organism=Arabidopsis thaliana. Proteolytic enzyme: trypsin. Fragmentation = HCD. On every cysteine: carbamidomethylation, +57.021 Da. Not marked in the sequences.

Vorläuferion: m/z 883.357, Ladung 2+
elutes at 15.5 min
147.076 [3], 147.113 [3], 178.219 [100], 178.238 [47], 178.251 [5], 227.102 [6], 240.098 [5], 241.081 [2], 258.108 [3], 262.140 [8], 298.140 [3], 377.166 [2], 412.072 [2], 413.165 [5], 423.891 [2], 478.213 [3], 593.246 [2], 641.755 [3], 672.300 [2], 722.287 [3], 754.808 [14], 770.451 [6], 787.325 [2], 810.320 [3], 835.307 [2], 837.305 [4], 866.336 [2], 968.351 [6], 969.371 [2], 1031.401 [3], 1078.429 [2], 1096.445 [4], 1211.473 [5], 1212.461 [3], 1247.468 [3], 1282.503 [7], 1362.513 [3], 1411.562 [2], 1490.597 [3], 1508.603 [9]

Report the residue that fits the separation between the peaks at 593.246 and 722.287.
The peaks are 129.041 apart, matching glutamate (E) with residue mass 129.043.

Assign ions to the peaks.
y1 (147.113), y2 (262.140), y3 (377.166), y4 (478.213), y5 (593.246), y6 (722.287), y7 (837.305), y8 (968.351), y9 (1096.445), y10 (1211.473), y11 (1282.503), y11 2+ (641.755), y12 (1411.562), y13 (1508.603), y13 2+ (754.808), b2 (258.108), y9-H2O (1078.429), y13-H2O (1490.597), b2-H2O (240.098), b2-NH3 (241.081), PEA internal (298.140), PEAD internal (413.165), PEADKM internal (672.300)

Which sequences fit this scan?
EQPEADKMDEDTDDK
How sure: 0.99

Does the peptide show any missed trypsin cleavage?
Yes, 1: after K7.

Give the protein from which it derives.
DEK domain-containing chromatin-associated protein 4 (DEK4, F4K4Y5), residues 90 to 104; number of other genes with the same peptide: 4.

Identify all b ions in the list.
b2.